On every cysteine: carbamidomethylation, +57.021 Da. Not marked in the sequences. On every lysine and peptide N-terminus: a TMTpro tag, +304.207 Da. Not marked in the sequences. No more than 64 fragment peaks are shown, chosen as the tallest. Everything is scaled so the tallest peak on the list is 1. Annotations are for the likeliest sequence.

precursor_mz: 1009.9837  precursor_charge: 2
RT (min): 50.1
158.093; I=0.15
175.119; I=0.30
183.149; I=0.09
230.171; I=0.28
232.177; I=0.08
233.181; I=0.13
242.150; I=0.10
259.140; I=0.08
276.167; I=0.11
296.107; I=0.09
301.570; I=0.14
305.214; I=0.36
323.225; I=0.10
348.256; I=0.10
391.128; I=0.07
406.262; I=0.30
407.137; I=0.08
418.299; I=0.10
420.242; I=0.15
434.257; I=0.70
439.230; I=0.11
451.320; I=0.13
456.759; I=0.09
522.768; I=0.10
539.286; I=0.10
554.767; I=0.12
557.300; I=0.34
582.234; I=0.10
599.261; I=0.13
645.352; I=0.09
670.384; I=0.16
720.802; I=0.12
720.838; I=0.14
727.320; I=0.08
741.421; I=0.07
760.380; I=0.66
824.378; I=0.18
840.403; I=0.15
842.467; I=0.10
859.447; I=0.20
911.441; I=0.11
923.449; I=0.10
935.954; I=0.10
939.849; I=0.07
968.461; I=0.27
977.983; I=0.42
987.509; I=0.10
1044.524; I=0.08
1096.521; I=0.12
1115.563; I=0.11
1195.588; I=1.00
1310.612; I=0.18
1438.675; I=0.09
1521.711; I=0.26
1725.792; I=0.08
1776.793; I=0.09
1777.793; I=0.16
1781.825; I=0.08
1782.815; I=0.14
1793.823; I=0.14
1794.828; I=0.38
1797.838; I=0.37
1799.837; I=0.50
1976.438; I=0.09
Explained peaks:
175.119 → y_1
276.167 → y_2
439.230 → y_3
599.261 → y_4
727.320 → y_5
840.403 → y_6
911.441 → y_7
968.461 → y_8
1096.521 → y_9
1195.588 → y_10
1310.612 → y_11
1438.675 → y_12
434.257 → b_1
824.378 → b_4
923.449 → b_5
158.093 → y_1-NH3
259.140 → y_2-NH3
582.234 → y_4-NH3
1521.711 → y_13-CH4SO
645.352 → b_3-CH4SO
760.380 → b_4-CH4SO
859.447 → b_5-CH4SO
987.509 → b_6-CH4SO
1044.524 → b_7-CH4SO
1115.563 → b_8-CH4SO
1725.792 → b_12-H2O
406.262 → a_1
977.983 → precursor-CH4SO^2
242.150 → internal-GAL
391.128 → internal-M(+15.99)QD
305.214 → intact tag
Ranked matches:
1. EM(+15.99)QDVQGALQCYTR | 99%
Modifications: oxidation on M2
Chemical formula: C77[13C]7H136N22[15N]2O29S2
Bonds covered: 13 of 13
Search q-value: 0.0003
Protein match: UDP-N-acetylglucosamine--peptide N-acetylglucosaminyltransferase 110 kDa subunit (Ogt, P56558)
Protein positions: 397-410
Order taken from the database: none

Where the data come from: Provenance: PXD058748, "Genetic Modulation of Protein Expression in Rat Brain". Taxonomy: Rattus norvegicus. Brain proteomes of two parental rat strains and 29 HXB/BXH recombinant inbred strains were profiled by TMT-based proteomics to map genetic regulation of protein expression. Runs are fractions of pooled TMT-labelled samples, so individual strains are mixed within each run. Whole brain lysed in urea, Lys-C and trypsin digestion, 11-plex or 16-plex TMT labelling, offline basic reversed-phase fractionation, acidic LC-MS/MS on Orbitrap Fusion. Sample details: material: whole brain. Cleaved with trypsin. For these measurements the instrument was Orbitrap Fusion and fragmentation was done by HCD.